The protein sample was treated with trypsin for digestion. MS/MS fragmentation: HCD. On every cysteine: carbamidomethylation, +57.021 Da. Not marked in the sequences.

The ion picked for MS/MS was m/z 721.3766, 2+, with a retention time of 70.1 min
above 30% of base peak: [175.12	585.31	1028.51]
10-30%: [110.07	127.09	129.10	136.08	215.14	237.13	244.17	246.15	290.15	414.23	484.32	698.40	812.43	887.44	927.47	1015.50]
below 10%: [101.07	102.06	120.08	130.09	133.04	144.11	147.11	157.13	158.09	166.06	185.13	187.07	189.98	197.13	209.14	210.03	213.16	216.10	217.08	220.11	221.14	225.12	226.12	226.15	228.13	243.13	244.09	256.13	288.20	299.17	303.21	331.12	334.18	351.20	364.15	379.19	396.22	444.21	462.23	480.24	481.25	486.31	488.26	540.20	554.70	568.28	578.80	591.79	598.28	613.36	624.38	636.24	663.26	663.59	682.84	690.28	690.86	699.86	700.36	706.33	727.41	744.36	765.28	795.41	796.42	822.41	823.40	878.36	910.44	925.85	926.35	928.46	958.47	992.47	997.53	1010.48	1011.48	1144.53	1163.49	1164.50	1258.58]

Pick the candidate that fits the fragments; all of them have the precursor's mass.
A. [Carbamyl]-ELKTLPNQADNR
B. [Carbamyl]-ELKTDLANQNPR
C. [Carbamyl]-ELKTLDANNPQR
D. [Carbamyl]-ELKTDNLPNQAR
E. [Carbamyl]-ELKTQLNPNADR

(D)
Count the b and y ions that match: 5 for A, 7 for B, 6 for C, 11 for D and 6 for E.

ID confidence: good
Labelled peaks:
101.07 → immonium Q
102.06 → immonium E
158.09 → y1-NH3+
175.12 → y1+
246.15 → y2+
331.12 → int(TDN)
396.22 → b3-H2O+
414.23 → b3+
488.26 → y4+
568.28 → y5-NH3+
578.80 → y10++
585.31 → y5+
698.40 → y6+
744.36 → b6+
795.41 → y7-NH3+
812.43 → y7+
910.44 → y8-NH3+
927.47 → y8+
1011.48 → y9-NH3+
1028.51 → y9+